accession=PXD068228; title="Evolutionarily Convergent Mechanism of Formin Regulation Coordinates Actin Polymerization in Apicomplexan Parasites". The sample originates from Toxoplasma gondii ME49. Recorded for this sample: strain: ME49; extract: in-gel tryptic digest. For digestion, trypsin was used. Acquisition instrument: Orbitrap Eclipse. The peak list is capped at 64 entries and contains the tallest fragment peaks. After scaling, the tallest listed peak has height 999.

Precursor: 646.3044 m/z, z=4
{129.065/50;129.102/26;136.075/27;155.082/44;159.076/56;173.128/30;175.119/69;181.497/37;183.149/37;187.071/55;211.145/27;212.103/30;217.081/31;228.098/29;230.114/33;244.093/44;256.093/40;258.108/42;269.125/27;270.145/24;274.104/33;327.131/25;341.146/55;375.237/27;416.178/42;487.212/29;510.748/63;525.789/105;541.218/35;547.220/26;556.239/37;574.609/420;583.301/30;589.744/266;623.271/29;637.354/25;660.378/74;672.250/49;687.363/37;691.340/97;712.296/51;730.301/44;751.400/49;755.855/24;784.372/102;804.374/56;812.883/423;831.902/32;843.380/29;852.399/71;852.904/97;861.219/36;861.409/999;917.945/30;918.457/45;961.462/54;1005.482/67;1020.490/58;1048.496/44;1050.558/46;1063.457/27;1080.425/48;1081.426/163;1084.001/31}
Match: AGESAASSSLPGGESEDFKDRESLR
Estimated confidence: secure
PTMs: none
Monoisotopic mass: 2581.1892 Da
Precursor mass error: -0.3 ppm
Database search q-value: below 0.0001
Neutral mass: 2581.188 Da
Order taken from the database: A1-G2, S4-A5, S15-E16, F18-D20, R21-E22, S23-L24
Labelled peaks:
{129.065/50 b2;129.102/26 ?;136.075/27 ?;155.082/44 internal PG;159.076/56 internal SA;173.128/30 ?;175.119/69 y1;181.497/37 ?;183.149/37 internal LP-CO;187.071/55 internal GE;211.145/27 internal LP;212.103/30 internal PGG;217.081/31 internal ES;228.098/29 ?;230.114/33 a3;244.093/44 internal GGE;256.093/40 internal GES-H2O;258.108/42 b3;269.125/27 ?;270.145/24 ?;274.104/33 internal GES;327.131/25 b4-H2O;341.146/55 internal PGGE;375.237/27 y3;416.178/42 b5;487.212/29 b6;510.748/63 ?;525.789/105 y8 2+;541.218/35 ?;547.220/26 ?;556.239/37 b7-H2O;574.609/420 y15 3+;583.301/30 y9 2+;589.744/266 ?;623.271/29 ?;637.354/25 ?;660.378/74 y5;672.250/49 ?;687.363/37 ?;691.340/97 y11 2+;712.296/51 ?;730.301/44 b9-H2O;751.400/49 ?;755.855/24 y12 2+;784.372/102 y13 2+;804.374/56 y14-NH3 2+;812.883/423 y14 2+;831.902/32 ?;843.380/29 b10-H2O;852.399/71 y15-H2O 2+;852.904/97 y15-NH3 2+;861.219/36 ?;861.409/999 b10;917.945/30 y16 2+;918.457/45 ?;961.462/54 y17 2+;1005.482/67 ?;1020.490/58 ?;1048.496/44 y19 2+;1050.558/46 y8;1063.457/27 ?;1080.425/48 ?;1081.426/163 ?;1084.001/31 y20 2+}